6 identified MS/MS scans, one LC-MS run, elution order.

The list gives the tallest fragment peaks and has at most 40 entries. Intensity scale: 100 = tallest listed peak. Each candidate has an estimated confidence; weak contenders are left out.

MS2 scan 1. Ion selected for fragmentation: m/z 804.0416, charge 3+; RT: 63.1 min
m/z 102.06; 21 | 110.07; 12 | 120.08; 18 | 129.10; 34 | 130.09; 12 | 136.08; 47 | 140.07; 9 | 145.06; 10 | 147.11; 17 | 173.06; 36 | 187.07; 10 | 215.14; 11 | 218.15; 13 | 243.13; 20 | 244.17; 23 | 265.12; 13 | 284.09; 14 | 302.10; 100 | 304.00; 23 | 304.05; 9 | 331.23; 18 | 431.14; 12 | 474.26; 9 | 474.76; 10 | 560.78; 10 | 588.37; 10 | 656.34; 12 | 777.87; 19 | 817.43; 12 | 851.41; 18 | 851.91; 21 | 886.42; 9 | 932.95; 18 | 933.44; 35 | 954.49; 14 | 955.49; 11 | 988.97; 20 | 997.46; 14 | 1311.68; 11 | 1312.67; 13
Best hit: DGEIEYFNEGTAQHNDKELAK selected as M+2 99%
Calculated mass: 2407.0928 Da
From protein: Arylsulfatase (HCBAA847_1113, A0AAI8MMP1)
Matched peaks: imm E at 102.06; imm H at 110.07; imm F at 120.08; y1-H2O at 129.10; y1-NH3 at 130.09; imm Y at 136.08; a2 at 145.06; y1 at 147.11; b2 at 173.06; int GE at 187.07; int EI-CO at 215.14; y2 at 218.15; int EI at 243.13; b3-H2O at 284.09; b3 at 302.10; y3 at 331.23; y5 at 588.37; y12(2+) at 656.34; y14(2+) at 777.87; y7 at 817.43; y15(2+) at 851.41; y15(2+) 13C at 851.91; y16(2+) at 932.95; y8 at 954.49; y17-NH3(2+) at 988.97; y17(2+) at 997.46; y12 at 1311.68

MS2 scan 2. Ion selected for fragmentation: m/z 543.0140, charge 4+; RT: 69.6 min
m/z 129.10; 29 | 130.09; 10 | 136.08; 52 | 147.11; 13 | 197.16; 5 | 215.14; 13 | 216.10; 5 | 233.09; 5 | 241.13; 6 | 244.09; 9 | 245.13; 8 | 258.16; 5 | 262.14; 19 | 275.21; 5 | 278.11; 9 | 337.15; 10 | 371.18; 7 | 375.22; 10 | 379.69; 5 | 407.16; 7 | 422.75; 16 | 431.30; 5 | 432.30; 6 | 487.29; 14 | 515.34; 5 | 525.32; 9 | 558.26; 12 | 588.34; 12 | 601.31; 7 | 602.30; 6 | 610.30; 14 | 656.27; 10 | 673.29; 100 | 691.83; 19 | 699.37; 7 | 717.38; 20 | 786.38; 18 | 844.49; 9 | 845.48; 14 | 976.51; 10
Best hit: TREGNDLYNEMKEGGVLDK selected as M+1 99%
Calculated mass: 2167.0215 Da
From protein: ATP synthase subunit beta (atpD, A0AAI8QH18)
Matched peaks: y1-H2O at 129.10; y1-NH3 at 130.09; imm Y at 136.08; y1 at 147.11; int NE-CO at 216.10; b2-NH3 at 241.13; int NE at 244.09; b2 at 258.16; y2 at 262.14; int YN at 278.11; b6(2+) at 337.15; y3 at 375.22; int YNE at 407.16; b5 at 558.26; y6 at 588.34; y11(2+) at 610.30; b6-NH3 at 656.27; b6 at 673.29; y12(2+) at 691.83; y7-H2O at 699.37; y7 at 717.38; b7 at 786.38; y8 at 845.48; y9 at 976.51

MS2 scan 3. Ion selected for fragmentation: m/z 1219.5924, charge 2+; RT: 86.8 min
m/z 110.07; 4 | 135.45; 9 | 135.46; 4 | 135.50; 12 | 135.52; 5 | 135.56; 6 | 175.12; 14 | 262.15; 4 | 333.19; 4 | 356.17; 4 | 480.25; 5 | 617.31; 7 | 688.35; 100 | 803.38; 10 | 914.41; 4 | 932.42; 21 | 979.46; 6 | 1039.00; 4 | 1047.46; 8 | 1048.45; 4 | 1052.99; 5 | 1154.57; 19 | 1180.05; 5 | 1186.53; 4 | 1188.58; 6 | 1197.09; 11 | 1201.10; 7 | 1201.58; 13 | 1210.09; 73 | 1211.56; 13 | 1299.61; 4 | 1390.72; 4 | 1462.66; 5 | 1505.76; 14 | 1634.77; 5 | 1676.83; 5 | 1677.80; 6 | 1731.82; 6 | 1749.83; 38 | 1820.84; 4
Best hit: ESQGTQITLYLRDEDAHFASR selected as M+1 99%
Calculated mass: 2436.1670 Da
From protein: Chaperone protein HtpG (htpG, A0AAI8MM16)
Matched peaks: imm H at 110.07; y1 at 175.12; y2 at 262.15; y3 at 333.19; int AHF at 356.17; y4 at 480.25; y5 at 617.31; y6 at 688.35; y7 at 803.38; y8-H2O at 914.41; y8 at 932.42; b17(2+) at 979.46; y9 at 1047.46; b18(2+) at 1052.99; y20(2+) at 1154.57; y10-NH3 at 1186.53; p-H2O(2+) at 1210.09; y11-NH3 at 1299.61; b12 at 1390.72; y12-NH3 at 1462.66; b13 at 1505.76; y14-NH3 at 1676.83; b15-H2O at 1731.82; b15 at 1749.83; b16 at 1820.84

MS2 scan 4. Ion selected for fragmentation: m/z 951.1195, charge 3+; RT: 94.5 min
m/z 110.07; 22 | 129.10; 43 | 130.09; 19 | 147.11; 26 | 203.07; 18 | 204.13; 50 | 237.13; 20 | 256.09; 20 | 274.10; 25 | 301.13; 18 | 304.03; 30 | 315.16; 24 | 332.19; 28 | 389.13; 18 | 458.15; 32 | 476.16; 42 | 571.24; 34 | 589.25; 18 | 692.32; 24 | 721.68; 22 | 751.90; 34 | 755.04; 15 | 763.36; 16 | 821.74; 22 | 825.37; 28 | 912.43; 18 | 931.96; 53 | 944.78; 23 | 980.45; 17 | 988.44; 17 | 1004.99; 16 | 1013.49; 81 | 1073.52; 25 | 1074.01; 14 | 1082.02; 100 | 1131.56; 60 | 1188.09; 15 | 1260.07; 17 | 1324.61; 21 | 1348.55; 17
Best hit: N[+0.9840]SADSIVHYSTGDLLREEVASGSEQGK selected as M+1 90%
Calculated mass: 2849.3315 Da
From protein: Adenylate kinase (adk, A0AAI8MM36)
Matched peaks: imm H at 110.07; y1-H2O at 129.10; y1-NH3 at 130.09; y1 at 147.11; b2 at 203.07; y2 at 204.13; int VH at 237.13; b3-H2O at 256.09; b3 at 274.10; int HY at 301.13; y3-NH3 at 315.16; y3 at 332.19; b4 at 389.13; b5-H2O at 458.15; b5 at 476.16; b6-H2O at 571.24; b6 at 589.25; y7 at 692.32; y14(2+) at 751.90; y8 at 763.36; b8 at 825.37; y18(2+) at 931.96; p-H2O(3+) at 944.78; b9 at 988.44; y19-NH3(2+) at 1004.99; y19(2+) at 1013.49; y20-NH3(2+) at 1073.52; y20(2+) at 1082.02; y21(2+) at 1131.56; y22(2+) at 1188.09; b24(2+) at 1260.07; b13 at 1348.55

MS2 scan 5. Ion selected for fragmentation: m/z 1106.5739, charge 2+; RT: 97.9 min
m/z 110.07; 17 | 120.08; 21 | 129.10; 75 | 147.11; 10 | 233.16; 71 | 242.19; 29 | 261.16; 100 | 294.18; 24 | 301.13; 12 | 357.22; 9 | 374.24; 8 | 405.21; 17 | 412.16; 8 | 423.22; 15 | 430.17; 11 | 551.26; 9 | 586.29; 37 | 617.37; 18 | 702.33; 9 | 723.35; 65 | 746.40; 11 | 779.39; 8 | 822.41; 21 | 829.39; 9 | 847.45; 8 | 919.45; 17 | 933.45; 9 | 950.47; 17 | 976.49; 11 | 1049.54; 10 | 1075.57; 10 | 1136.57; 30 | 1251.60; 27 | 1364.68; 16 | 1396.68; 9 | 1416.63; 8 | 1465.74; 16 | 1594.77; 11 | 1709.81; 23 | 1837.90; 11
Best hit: FLIKDETLDSVQVHYEFK selected as M+1 99%
Calculated mass: 2210.1259 Da
From protein: DNA-directed RNA polymerase subunit alpha (rpoA, A0AAI8QGM9)
Matched peaks: imm H at 110.07; imm F at 120.08; y1-H2O at 129.10; y1 at 147.11; a2 at 233.16; int IK at 242.19; b2 at 261.16; y2 at 294.18; int HY at 301.13; int IKD at 357.22; b3 at 374.24; y3-H2O at 405.21; int HYE-H2O at 412.16; y3 at 423.22; int HYE at 430.17; y4 at 586.29; b5 at 617.37; y5 at 723.35; b6 at 746.40; y6 at 822.41; b7 at 847.45; y15(2+) at 919.45; y7-NH3 at 933.45; y7 at 950.47; y8 at 1049.54; b9 at 1075.57; y9 at 1136.57; y10 at 1251.60; y11 at 1364.68; y12 at 1465.74; y13 at 1594.77; y14 at 1709.81; y15 at 1837.90

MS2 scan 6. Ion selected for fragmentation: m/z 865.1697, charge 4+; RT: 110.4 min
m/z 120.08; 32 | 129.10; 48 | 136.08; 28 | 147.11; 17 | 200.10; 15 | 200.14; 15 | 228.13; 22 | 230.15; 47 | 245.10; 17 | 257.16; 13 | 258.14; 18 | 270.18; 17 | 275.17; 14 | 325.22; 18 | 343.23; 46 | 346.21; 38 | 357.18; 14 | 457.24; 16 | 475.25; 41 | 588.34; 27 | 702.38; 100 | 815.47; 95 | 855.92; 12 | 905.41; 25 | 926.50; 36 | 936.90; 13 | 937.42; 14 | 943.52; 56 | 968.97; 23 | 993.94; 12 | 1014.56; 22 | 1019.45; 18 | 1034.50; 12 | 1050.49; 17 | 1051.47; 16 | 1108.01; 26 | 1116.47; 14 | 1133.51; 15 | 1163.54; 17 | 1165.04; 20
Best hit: TKLPM[+15.9949]FNADEFPRFPEYDNNAQINIEAQK selected as M+1 98%
Calculated mass: 3455.6456 Da
From protein: Beta sliding clamp (dnaN, A0AAI8QI88)
Matched peaks: imm F at 120.08; y1-H2O at 129.10; imm Y at 136.08; y1 at 147.11; int AQ at 200.10; int IN-CO at 200.14; int IN at 228.13; b2 at 230.15; int PM[+15.9949] at 245.10; y2-H2O at 257.16; y2-NH3 at 258.14; y2 at 275.17; b3-H2O at 325.22; b3 at 343.23; y3 at 346.21; int NIE at 357.18; y4-H2O at 457.24; y4 at 475.25; y5 at 588.34; y6 at 702.38; y7 at 815.47; b14(2+) at 855.92; y8-NH3 at 926.50; y8 at 943.52; b16(2+) at 968.97; y9 at 1014.56; b9 at 1034.50; b17(2+) at 1050.49; b18(2+) at 1108.01; b10 at 1163.54; b19(2+) at 1165.04

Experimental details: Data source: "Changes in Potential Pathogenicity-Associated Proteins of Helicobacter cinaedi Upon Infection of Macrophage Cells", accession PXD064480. This sample is of Helicobacter cinaedi CCUG 18818 = ATCC BAA-847 origin. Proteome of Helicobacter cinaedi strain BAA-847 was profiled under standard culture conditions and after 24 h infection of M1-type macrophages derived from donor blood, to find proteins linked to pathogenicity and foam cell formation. Sample details: strain: ATCC BAA-847. Enzyme: trypsin. Instrument: Q Exactive HF.